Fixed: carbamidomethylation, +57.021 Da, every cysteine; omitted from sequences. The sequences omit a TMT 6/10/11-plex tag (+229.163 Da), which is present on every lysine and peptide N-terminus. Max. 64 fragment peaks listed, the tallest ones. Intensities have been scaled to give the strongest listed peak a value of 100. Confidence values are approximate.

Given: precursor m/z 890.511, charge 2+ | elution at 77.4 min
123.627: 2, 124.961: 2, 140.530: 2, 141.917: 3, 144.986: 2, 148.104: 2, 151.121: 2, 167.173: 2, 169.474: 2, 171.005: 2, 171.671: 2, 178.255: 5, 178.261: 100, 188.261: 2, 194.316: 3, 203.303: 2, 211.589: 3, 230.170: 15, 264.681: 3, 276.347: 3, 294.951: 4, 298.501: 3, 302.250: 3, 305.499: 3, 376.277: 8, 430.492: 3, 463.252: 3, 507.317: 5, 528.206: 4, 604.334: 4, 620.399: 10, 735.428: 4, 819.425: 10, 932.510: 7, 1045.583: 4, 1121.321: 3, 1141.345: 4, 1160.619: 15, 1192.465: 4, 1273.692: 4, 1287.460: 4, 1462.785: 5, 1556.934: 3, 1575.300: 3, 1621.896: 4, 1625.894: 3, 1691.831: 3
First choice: TCLSQLLDIMK
Confidence: confident, 99%
Mods: only the fixed ones
Calculated monoisotopic mass: 1779.0040 Da
Bonds covered: 7 of 10
Source protein: Cyclin-H (Ccnh, G3HPP8)
Taxon: Cricetulus griseus
Residues whose order the peaks leave open: T1-L3, S4-Q5
Interpreted peaks:
- y1, 376.277
- y2, 507.317
- y3, 620.399
- y4, 735.428
- b3, 604.334
- b5, 819.425
- b6, 932.510
- b8, 1160.619
- b9, 1273.692
- a2, 463.252
- cleaved tag, 230.170

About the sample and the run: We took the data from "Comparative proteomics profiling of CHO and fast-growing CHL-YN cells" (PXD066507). The biological material was derived from Cricetulus griseus. Sample details: tmt channels: CHO-K1-IgG cells, CHL-YN-IgG cells, lung tissue (triplicates); fraction: 23. Digest: trypsin. Run on Orbitrap Fusion Lumos, fragmented with HCD.